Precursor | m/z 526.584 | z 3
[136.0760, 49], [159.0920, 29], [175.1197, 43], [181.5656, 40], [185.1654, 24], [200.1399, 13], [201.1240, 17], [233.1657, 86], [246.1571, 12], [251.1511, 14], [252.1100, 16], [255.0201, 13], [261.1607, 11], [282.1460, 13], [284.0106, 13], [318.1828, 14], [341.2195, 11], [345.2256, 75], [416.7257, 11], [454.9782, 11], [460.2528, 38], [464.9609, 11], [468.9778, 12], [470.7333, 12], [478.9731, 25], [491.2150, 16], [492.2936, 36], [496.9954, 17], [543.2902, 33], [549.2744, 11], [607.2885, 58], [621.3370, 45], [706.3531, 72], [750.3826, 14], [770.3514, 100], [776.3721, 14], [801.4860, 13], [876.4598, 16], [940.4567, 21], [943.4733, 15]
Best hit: FIDDFK[Acetyl]YM[Oxidation]DK[Acetyl]R
Confidence in the match: 90%
Modifications: acetylation on K6, oxidation on M8 and acetylation on K10
Molecular formula: C72H104N16O22S
Explained intensity: 59%
Cleavages seen: 8 of 10
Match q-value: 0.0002
Protein match: Beta-glucan synthesis-associated protein KRE6 (KRE6, P32486)
Neutral mass: 1576.730 Da
Fragment annotation: 136.0760 imm. Y; 175.1197 y1+; 233.1657 a2+; 261.1607 b2+; 318.1828 internal FK[Acetyl]; 345.2256 y2+; 460.2528 y3+; 470.7333 y6++; 491.2150 b4+; 543.2902 y4-CH4SO+; 607.2885 y4+; 706.3531 y5-CH4SO+; 770.3514 y5+; 876.4598 y6-CH4SO+; 940.4567 y6+

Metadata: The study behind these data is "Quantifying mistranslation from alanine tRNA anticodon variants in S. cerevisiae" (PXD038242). The sample derives from Saccharomyces cerevisiae. The sample: material: cells; medium: medium lacking leucine and uracil. Digestion was done with trypsin. Instrument = Orbitrap Eclipse; fragmentation = HCD.